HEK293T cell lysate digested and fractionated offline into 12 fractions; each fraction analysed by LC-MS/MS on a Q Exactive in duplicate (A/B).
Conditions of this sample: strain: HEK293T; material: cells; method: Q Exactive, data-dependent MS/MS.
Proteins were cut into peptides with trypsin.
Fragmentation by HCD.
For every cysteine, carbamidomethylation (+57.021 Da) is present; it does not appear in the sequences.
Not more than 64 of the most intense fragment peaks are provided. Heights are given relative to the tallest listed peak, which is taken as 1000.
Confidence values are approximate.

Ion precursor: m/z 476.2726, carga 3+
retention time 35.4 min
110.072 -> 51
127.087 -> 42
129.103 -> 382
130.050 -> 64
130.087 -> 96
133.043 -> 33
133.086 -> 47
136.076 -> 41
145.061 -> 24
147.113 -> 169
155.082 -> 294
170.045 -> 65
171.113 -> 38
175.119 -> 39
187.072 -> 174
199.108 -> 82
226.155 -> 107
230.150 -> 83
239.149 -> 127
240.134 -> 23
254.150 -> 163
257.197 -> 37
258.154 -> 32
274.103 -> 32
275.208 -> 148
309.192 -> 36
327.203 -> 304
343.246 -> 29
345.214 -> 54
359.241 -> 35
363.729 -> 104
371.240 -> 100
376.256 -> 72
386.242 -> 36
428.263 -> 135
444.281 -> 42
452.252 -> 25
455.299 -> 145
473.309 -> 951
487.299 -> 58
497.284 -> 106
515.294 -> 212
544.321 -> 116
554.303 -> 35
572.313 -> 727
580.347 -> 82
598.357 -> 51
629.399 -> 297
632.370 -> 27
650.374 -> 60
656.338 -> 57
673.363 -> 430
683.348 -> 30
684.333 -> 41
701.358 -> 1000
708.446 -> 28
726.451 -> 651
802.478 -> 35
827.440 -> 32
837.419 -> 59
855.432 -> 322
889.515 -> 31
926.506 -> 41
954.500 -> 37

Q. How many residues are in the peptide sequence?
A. A total of 14 residues.

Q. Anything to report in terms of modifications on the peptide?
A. No, none to report.

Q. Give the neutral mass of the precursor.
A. 1425.796 Da, which is the difference m/z − 1.00728 multiplied by 3.

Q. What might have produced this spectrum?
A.
1) RTIGSGEPGVPTKK, probability 99%

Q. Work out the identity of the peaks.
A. internal PG-CO = 127.087, y1-H2O = 129.103, y1-NH3 = 130.087, internal GS = 145.061, y1 = 147.113, internal PG = 155.082, internal IG = 171.113, internal GE = 187.072, internal PT = 199.108, internal TK = 230.150, internal PGV = 254.150, y2-H2O = 257.197, b2 = 258.154, internal SGE = 274.103, y2 = 275.208, internal PTK-H2O = 309.192, internal PTK = 327.203, a3 = 343.246, y7++ = 363.729, b3 = 371.240, y3 = 376.256, b4 = 428.263, internal PGVPT = 452.252, y4-H2O = 455.299, y4 = 473.309, a5 = 487.299, b5-H2O = 497.284, b5 = 515.294, a6 = 544.321, b6-H2O = 554.303, b6 = 572.313, internal PGVPTK = 580.347, y6 = 629.399, a7 = 673.363, b7-H2O = 683.348, b7-NH3 = 684.333, b7 = 701.358, y7-H2O = 708.446, y7 = 726.451, a9 = 827.440, b9-H2O = 837.419, b9 = 855.432, a10 = 926.506, b10 = 954.500

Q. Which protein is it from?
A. RNA-binding protein 26 (RBM26, Q5T8P6), residues 492 to 505.

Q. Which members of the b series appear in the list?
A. b2, b3, b4, b5, b6, b7, b9 and b10.

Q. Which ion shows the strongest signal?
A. The annotation at m/z 701.358 is b7, which stands for the first 7 residues (RTIGSGE), charge 1+.

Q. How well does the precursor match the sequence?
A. The m/z calculates to 476.2719, so the error is +1.4 ppm.